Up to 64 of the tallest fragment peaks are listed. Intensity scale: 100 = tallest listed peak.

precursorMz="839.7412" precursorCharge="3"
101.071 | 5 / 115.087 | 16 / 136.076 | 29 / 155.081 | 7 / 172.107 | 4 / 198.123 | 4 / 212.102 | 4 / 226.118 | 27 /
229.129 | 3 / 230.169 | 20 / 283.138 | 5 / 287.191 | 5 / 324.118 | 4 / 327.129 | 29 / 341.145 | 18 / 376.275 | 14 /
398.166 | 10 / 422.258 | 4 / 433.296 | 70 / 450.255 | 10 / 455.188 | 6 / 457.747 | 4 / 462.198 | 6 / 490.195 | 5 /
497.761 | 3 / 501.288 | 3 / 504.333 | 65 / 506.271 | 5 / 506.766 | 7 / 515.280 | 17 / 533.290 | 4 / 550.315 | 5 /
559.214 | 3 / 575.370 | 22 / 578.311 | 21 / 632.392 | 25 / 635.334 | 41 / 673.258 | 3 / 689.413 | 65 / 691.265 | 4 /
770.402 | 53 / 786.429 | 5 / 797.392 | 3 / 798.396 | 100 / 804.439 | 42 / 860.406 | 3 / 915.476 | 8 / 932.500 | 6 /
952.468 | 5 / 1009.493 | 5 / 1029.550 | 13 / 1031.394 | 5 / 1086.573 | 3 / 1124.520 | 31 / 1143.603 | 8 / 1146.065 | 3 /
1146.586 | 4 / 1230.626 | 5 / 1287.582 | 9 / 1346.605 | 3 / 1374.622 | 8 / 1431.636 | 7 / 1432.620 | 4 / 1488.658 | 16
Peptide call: (+229.16)-GYQGYPGGDYSGGPQDGGAAGK(+229.16)
Estimated probability: 99%
Modified residues: a TMT 6/10/11-plex tag on the N-terminus and a TMT 6/10/11-plex tag on K22 | Calculated mass: 2516.1974 Da | Mass error: +1.7 ppm | Cleavages seen: 20 of 21 | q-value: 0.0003 | Organism: Gallus gallus | Precursor neutral mass: 2516.202 Da | Stretches of unproven order: P6-G7
Annotation:
101.071 | 5 "immonium Q" / 115.087 | 16 "unassigned" / 136.076 | 29 "immonium Y" / 155.081 | 7 "int. PG" / 172.107 | 4 "unassigned" / 198.123 | 4 "int. PQ-28" / 212.102 | 4 "int. PGG" / 226.118 | 27 "int. PQ" /
229.129 | 3 "unassigned" / 230.169 | 20 "whole tag" / 283.138 | 5 "int. GPQ" / 287.191 | 5 "b1" / 324.118 | 4 "unassigned" / 327.129 | 29 "int. PGGD" / 341.145 | 18 "int. PQD" / 376.275 | 14 "y1" /
398.166 | 10 "int. GPQD" / 422.258 | 4 "a2" / 433.296 | 70 "y2" / 450.255 | 10 "b2" / 455.188 | 6 "int. PQDGG" / 457.747 | 4 "y8-18^2+" / 462.198 | 6 "unassigned" / 490.195 | 5 "int. PGGDY" /
497.761 | 3 "unassigned" / 501.288 | 3 "unassigned" / 504.333 | 65 "y3" / 506.271 | 5 "y9-18^2+" / 506.766 | 7 "y9-17^2+" / 515.280 | 17 "y9^2+" / 533.290 | 4 "unassigned" / 550.315 | 5 "a3" /
559.214 | 3 "unassigned" / 575.370 | 22 "y4" / 578.311 | 21 "b3" / 632.392 | 25 "y5" / 635.334 | 41 "b4" / 673.258 | 3 "unassigned" / 689.413 | 65 "y6" / 691.265 | 4 "unassigned" /
770.402 | 53 "a5" / 786.429 | 5 "y7-18" / 797.392 | 3 "unassigned" / 798.396 | 100 "b5" / 804.439 | 42 "y7" / 860.406 | 3 "y17^2+" / 915.476 | 8 "y8-17" / 932.500 | 6 "y8" /
952.468 | 5 "b7" / 1009.493 | 5 "b8" / 1029.550 | 13 "y9" / 1031.394 | 5 "unassigned" / 1086.573 | 3 "y10" / 1124.520 | 31 "b9" / 1143.603 | 8 "y11" / 1146.065 | 3 "unassigned" /
1146.586 | 4 "unassigned" / 1230.626 | 5 "y12" / 1287.582 | 9 "b10" / 1346.605 | 3 "unassigned" / 1374.622 | 8 "b11" / 1431.636 | 7 "b12" / 1432.620 | 4 "unassigned" / 1488.658 | 16 "b13"

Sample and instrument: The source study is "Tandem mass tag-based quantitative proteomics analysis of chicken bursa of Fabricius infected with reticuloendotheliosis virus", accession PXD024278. The sample was obtained from Gallus gallus. Conditions of this sample: strain: specific-pathogen-free chicken; material: bursa of Fabricius; fraction: 8. Peptides were produced with trypsin as the protease. Instrument = Q Exactive Plus; fragmentation = HCD.